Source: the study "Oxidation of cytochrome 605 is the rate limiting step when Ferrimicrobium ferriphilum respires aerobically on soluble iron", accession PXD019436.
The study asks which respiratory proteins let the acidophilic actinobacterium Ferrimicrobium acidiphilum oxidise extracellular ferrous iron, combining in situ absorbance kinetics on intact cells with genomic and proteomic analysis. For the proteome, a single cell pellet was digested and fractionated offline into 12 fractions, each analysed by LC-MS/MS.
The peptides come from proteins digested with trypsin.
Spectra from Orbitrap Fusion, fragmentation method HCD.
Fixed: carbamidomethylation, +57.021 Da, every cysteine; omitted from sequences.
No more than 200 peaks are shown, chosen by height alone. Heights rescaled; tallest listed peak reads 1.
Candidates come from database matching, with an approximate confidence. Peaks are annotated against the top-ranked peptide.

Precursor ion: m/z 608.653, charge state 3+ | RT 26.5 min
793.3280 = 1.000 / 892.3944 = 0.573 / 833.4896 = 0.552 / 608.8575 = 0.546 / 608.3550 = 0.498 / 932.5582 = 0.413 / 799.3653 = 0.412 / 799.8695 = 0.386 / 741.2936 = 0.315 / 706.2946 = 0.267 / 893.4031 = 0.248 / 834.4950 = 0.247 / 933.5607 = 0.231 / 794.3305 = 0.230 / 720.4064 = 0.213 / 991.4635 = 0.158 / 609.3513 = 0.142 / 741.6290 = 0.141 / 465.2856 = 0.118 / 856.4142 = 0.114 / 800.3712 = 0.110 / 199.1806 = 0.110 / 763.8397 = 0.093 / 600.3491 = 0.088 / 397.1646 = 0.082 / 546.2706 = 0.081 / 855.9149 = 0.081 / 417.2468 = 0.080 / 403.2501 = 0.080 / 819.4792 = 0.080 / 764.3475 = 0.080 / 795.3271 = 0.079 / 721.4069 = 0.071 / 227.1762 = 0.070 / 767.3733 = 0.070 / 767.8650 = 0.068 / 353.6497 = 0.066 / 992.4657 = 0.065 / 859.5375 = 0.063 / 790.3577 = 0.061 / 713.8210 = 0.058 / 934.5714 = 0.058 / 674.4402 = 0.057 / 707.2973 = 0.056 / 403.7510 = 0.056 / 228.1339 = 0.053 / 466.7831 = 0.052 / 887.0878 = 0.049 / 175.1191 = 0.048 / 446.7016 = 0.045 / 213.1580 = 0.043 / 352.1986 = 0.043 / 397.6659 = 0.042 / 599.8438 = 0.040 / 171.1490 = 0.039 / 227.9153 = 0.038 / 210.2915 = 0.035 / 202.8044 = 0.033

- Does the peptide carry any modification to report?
  No, none to report.

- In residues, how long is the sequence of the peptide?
  Peptide length = 16 residues.

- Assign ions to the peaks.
  y1 +R	175.12
y5	706.29
y5(2+)	353.65
y6 +S	793.33
y6(2+)	397.16
y7 +V	892.39
y7(2+)	446.70
y8 +V	991.46
b3 +ITH	352.20
b4 +L	465.29
b7 +PTG	720.41
b8 +I	833.49
b8(2+)	417.25
b9 +V	932.56
b9(2+)	466.78
internal IV	213.16
y6(2+) isotope	397.67
y5 isotope	707.30
b7 isotope	721.41
y6 isotope	794.33
y6 2nd isotope	795.33
b8 isotope	834.50
y7 isotope	893.40
b9 isotope	933.56
b9 2nd isotope	934.57
y8 isotope	992.47

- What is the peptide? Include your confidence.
  ITHLPTGIVVSCQNER
Estimated probability: 99%

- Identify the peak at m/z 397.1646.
  What appears at m/z 397.1646 is y6(2+), namely the last 6 residues (SCQNER), charge 2+.

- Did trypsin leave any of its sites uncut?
  Zero.

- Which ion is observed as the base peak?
  The signal at m/z 793.3280 is annotated y6: the last 6 residues (SCQNER), charge 1+.

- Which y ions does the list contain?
  y1, y5, y6, y7 and y8.